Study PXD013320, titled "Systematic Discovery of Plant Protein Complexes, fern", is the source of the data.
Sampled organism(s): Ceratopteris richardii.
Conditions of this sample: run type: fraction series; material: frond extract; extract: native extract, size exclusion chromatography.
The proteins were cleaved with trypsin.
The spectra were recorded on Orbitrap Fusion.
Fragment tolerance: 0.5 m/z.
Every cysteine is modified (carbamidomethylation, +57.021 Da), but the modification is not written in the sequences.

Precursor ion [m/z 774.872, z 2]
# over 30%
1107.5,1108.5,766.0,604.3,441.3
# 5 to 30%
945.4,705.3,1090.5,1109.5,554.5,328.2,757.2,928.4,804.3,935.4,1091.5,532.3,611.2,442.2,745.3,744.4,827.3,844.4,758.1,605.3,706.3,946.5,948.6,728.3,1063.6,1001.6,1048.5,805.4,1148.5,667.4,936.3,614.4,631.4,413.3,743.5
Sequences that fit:
1. DNLSALMVTYPSTH | 90%
Modified residues: none; Elemental formula: C67H105N17O23S; Calculated monoisotopic mass: 1547.7290 Da; Matched intensity: 51%; Bonds covered: 6 of 13; Protein's organism: Ceratopteris richardii; Neutral mass: 1547.729 Da; Cleavage: one end was not made by the enzyme; Stretches of unproven order: D1-A5, P11-H14
Peaks accounted for: b4-NH3+ = 413.3, y4+ = 441.3, y4+ M+1 = 442.2, y5+ = 604.3, y5+ M+1 = 605.3, b6+ = 614.4, y6+ = 705.3, y6+ M+1 = 706.3, b7-NH3+ = 728.3, b7+ = 745.3, precursor-H2O++ = 766.0, y7+ = 804.3, y7+ M+1 = 805.4, b8-NH3+ = 827.3, b8+ = 844.4, b9-NH3+ = 928.4, y8+ = 935.4, y8+ M+1 = 936.3, b9+ = 945.4, b9+ M+1 = 946.5, y9+ = 1048.5, b10-H2O+ = 1090.5